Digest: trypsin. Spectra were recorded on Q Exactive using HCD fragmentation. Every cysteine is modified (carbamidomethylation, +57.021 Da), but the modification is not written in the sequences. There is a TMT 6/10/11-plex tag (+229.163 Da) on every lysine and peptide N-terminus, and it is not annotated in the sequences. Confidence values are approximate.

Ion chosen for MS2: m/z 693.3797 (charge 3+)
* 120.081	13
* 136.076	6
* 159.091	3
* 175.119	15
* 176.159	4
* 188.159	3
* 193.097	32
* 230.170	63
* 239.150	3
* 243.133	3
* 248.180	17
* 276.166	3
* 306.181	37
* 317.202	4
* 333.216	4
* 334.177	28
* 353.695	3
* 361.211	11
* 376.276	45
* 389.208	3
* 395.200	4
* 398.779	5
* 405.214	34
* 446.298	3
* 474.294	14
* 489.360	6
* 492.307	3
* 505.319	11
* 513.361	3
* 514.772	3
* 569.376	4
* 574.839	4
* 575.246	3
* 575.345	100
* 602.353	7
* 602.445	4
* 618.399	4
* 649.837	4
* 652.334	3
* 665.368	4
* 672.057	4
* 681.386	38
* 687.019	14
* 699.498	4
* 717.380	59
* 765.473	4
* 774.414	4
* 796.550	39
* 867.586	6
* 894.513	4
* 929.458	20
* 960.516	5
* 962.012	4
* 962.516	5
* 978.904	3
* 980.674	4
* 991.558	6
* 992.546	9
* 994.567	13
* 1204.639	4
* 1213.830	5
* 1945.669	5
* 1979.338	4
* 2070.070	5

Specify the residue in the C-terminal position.
K (lysine).

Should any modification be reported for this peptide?
No, none to report.

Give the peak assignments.
y(1) +K (376.276), y(2) +E (505.319), y(3) +L (618.399), y(4) +F (765.473), y(5) +E (894.513), y(7)^2 +VR (575.345), y(9)^2 +PD (681.386), b(1) +M (361.211), b(2) +L (474.294), b(3) +Q (602.353), b(4) +D (717.380), b(6) +PD (929.458), a(1) (333.216), a(2) (446.298), internal LE (243.133), imm F (120.081), intact tag (230.170)

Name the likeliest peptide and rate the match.
1. MLQDPDVREFLEK (confidence 0.90)